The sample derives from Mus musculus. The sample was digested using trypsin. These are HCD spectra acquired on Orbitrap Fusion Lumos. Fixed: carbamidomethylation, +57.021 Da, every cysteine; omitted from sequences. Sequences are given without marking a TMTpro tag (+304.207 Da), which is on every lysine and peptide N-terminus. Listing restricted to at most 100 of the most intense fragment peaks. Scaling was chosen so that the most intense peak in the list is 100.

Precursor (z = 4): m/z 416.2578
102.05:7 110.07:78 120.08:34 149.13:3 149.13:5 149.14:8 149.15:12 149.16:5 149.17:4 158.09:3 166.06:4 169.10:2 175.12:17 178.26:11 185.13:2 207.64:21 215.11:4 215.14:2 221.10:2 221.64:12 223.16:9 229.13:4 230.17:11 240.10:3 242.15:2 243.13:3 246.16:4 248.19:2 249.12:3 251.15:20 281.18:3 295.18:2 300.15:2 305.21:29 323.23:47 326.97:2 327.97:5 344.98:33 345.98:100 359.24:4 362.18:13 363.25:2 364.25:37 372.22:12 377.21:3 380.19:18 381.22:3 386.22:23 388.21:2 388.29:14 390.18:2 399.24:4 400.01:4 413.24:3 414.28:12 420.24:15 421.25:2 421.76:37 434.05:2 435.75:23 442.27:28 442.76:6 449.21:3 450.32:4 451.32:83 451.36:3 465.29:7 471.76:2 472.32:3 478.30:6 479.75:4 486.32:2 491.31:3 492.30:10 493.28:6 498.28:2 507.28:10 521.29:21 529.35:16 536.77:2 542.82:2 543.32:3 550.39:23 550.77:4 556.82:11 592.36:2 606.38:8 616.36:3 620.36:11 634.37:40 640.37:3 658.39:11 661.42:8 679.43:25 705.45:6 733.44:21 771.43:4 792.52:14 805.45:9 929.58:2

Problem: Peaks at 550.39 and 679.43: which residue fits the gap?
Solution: Difference 129.04, in line with glutamate (E) (residue mass 129.04).

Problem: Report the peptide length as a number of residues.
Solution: The peptide is 9 residues long.

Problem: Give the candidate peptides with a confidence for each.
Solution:
1. VSELHLEVK: 0.99

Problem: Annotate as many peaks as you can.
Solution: 451.32 (y(1)), 110.07 (imm. H), 305.21 (cleaved tag), 679.43 (y(3)), 435.75 (b(5)(2+)), 550.39 (y(2)), 733.44 (b(4)), 380.19 (internal-ELH), 792.52 (y(4)), 362.18 (internal-ELH-H2O), 620.36 (b(3)), 556.82 (b(7)(2+)), 492.30 (b(6)(2+)), 661.42 (y(3)-H2O), 465.29 (y(5)(2+)), 102.05 (imm. E), 493.28 (internal-ELHL), 705.45 (a(4)), 491.31 (b(2)), 592.36 (a(3)), 929.58 (y(5))
Likely also present: HFEGLIAR (3+, m/z 416.25): 175.12 (y(1)), 246.16 (y(2)), 359.24 (y(3)), 472.32 (y(4)), 529.35 (y(5)), 658.39 (y(6)), 805.45 (y(7))